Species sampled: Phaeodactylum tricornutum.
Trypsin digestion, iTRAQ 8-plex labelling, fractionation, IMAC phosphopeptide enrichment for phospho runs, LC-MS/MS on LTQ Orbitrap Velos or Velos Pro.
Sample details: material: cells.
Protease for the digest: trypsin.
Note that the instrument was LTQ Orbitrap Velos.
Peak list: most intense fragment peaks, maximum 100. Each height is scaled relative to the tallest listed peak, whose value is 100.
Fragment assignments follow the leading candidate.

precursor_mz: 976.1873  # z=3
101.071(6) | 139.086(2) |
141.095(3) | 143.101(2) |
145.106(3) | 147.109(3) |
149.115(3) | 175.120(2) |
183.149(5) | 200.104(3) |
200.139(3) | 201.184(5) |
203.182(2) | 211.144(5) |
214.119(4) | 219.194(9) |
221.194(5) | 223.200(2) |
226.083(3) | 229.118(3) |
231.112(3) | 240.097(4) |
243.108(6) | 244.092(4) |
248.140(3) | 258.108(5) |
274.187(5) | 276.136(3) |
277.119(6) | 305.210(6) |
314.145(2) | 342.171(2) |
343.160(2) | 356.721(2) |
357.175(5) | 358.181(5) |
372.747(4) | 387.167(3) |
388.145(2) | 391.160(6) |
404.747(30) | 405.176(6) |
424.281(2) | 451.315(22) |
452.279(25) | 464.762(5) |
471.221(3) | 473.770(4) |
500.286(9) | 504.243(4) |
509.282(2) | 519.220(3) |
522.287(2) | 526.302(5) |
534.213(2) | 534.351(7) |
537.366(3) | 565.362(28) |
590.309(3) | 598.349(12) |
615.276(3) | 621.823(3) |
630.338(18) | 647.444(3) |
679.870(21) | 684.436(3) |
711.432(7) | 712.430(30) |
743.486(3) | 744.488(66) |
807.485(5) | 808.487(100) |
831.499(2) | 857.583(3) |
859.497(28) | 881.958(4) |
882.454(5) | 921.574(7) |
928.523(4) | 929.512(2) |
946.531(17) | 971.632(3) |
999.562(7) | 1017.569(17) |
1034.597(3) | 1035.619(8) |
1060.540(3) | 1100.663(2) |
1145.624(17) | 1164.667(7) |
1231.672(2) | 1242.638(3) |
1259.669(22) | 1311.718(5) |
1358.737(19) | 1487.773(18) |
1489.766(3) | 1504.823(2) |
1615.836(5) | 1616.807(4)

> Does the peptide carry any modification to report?
Yes. What should be reported: an iTRAQ 8-plex tag on the N-terminus, oxidation on M18 and an iTRAQ 8-plex tag on K19.

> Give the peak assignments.
m/z 451.315: y1 +K(itraq8)
m/z 598.349: y2 +M(ox)
m/z 711.432: y3 +L
m/z 808.487: y4 +P
m/z 404.747: y4 2+
m/z 921.574: y5 +I
m/z 1035.619: y6 +N
m/z 1164.667: y7 +E
m/z 1311.718: y8 +F
m/z 452.279: b1 +(itraq8)-F
m/z 565.362: b2 +I
m/z 712.430: b3 +F
m/z 859.497: b4 +F
m/z 946.531: b5 +S
m/z 1017.569: b6 +A
m/z 1145.624: b7 +Q
m/z 1259.669: b8 +N
m/z 1358.737: b9 +V
m/z 1487.773: b10 +E
m/z 1615.836: b11 +Q
m/z 534.351: y2-CH4SO
m/z 744.488: y4-CH4SO
m/z 372.747: y4-CH4SO 2+
m/z 1100.663: y7-CH4SO
m/z 1504.823: y10-CH4SO
m/z 928.523: b5-H2O
m/z 999.562: b6-H2O
m/z 1242.638: b8-NH3
m/z 424.281: a1
m/z 537.366: a2
m/z 684.436: a3
m/z 831.499: a4
m/z 1231.672: a8
m/z 183.149: internal-IP-CO
m/z 200.104: internal-AQ
m/z 211.144: internal-IP
m/z 214.119: internal-NV
m/z 226.083: internal-EN-H2O
m/z 229.118: internal-VE
m/z 240.097: internal-EQ-H2O
m/z 243.108: internal-QN
m/z 244.092: internal-EN
m/z 258.108: internal-EQ
m/z 277.119: internal-FE
m/z 314.145: internal-AQN
m/z 343.160: internal-NVE
m/z 357.175: internal-VEQ
m/z 358.181: internal-PLM(ox)
m/z 387.167: internal-EQF-H2O
m/z 391.160: internal-FEN
m/z 405.176: internal-EQF
m/z 471.221: internal-QNVE
m/z 504.243: internal-VEQF
m/z 519.220: internal-QFEN
m/z 534.213: internal-EQFE
m/z 101.071: Imm-Q
m/z 305.210: intact tag

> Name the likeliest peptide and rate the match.
(itraq8)-FIFFSAQNVEQFENIPLM(ox)K(itraq8)
Estimated confidence: 0.99

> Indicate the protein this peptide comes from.
NmrA-like domain-containing protein (ycf39, A0A6B9XSA1), residues 105 to 123.